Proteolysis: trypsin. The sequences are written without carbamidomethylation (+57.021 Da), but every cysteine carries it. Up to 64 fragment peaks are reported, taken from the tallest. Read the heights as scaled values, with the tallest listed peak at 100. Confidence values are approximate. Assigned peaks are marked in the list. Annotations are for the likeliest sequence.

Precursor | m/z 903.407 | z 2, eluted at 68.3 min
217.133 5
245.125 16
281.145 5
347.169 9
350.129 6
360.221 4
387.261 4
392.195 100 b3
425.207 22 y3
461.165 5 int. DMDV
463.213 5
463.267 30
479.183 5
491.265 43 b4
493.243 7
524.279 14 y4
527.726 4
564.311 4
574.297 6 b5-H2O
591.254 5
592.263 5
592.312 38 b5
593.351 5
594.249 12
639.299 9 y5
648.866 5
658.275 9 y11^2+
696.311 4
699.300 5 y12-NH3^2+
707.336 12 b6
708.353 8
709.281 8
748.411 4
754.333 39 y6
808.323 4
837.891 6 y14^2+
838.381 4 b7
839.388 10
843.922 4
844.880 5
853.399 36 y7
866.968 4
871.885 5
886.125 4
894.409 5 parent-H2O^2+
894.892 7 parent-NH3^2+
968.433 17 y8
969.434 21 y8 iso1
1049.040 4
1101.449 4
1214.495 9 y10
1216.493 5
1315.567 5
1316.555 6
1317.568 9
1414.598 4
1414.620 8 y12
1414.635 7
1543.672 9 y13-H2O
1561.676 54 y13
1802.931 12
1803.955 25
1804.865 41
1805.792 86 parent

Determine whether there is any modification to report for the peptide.
The answer is no.

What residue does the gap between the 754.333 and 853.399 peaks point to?
The residue mass of valine (V) is 99.068, which matches the gap of 99.066.

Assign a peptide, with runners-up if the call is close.
MIFVTDMDVDDVSYR
Probability correct: 0.99